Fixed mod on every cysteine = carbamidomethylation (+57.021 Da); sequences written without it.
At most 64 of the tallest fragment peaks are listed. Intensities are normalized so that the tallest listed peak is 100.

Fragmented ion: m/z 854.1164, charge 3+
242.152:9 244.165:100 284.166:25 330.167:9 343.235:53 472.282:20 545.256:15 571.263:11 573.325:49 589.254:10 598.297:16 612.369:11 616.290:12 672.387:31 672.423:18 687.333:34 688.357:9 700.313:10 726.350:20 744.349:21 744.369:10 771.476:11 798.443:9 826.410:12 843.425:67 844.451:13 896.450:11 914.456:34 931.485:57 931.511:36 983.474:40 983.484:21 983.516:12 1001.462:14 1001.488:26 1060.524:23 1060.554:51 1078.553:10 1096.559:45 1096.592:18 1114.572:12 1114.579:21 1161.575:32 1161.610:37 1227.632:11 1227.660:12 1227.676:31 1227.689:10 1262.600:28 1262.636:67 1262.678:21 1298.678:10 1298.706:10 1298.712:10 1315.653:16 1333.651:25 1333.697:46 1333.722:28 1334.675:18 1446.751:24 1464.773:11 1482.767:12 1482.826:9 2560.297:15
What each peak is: y2 +PK = 244.165, y3 +V = 343.235, y4 +E = 472.282, y5 +T = 573.325, y6 +V = 672.387, y7 +V = 771.476, y8 +C = 931.485, y9 +E = 1060.524, y10 +T = 1161.575, y11 +T = 1262.636, y12 +A = 1333.651, y13 +L = 1446.751, b5 = 545.256, b6 +A = 616.290, b7 +A = 687.333, b8 +G = 744.349, b9 +V = 843.425, b10 +A = 914.456, b11 +S = 1001.488, b12 +L = 1114.572, b13 +L = 1227.660, b14 +A = 1298.706, y12-H2O = 1315.653, b8-H2O = 726.350, b9-NH3 = 826.410, b10-H2O = 896.450, b11-H2O = 983.484, b12-H2O = 1096.559, b16-H2O = 1482.767, internal VTE = 330.167
Possible sequences:
1. TSLQDAAGVASLLATTECVVTEVPK (prob. 0.99)
Chemical formula: C109H186N28O40S; Precursor error: +6.7 ppm; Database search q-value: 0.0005; Observed mass: 2559.327 Da; Residues whose order the peaks leave open: T1-D5, P24-K25

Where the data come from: The biological source of the sample is Strongyloides stercoralis. Conditions of this sample: material: infective third-stage larvae (iL3); time: 3 days agar plate culture; extract: RapiGest SF in TEAB lysate, tryptic digest. Proteins were proteolysed with trypsin. Instrument of acquisition: TripleTOF 5600.